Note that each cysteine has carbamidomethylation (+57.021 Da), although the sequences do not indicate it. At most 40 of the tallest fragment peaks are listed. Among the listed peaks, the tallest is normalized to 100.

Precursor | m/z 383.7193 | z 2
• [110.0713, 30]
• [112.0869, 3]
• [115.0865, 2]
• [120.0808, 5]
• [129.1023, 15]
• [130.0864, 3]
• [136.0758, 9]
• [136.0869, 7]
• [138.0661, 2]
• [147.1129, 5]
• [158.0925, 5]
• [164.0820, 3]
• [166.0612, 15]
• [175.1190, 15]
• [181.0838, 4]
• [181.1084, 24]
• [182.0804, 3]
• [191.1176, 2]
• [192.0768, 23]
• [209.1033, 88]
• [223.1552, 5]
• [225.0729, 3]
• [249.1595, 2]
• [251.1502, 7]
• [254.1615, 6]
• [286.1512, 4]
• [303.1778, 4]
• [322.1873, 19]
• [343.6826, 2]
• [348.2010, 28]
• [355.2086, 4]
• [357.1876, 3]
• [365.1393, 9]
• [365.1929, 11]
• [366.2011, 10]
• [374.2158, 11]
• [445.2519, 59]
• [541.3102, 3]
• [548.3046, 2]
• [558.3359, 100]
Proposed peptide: AHLAAQR
Probability correct: 99%
Could also be: -
Formula: C32H55N13O9
Calculated mass: 765.4246 Da
Matched intensity: 73%
Bonds covered: 6 of 6
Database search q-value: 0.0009
From protein: PucR family transcriptional regulator (OHA16_07965, A0ABZ1TWH5)
Species: Kitasatospora purpeofusca
Fragment matches: 110.0713: immonium H, 112.0869: immonium R-17, 158.0925: y1-17, 175.1190: y1, 181.1084: a2, 209.1033: b2, 223.1552: int. HL-28, 251.1502: int. HL, 286.1512: y2-17, 303.1778: y2, 322.1873: b3, 348.2010: y6(2+), 357.1876: y3-17, 374.2158: y3, 445.2519: y4, 541.3102: y5-17, 558.3359: y5

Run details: Proteins were subjected to digestion with trypsin. Fragmentation: HCD; instrument: Orbitrap Exploris 480.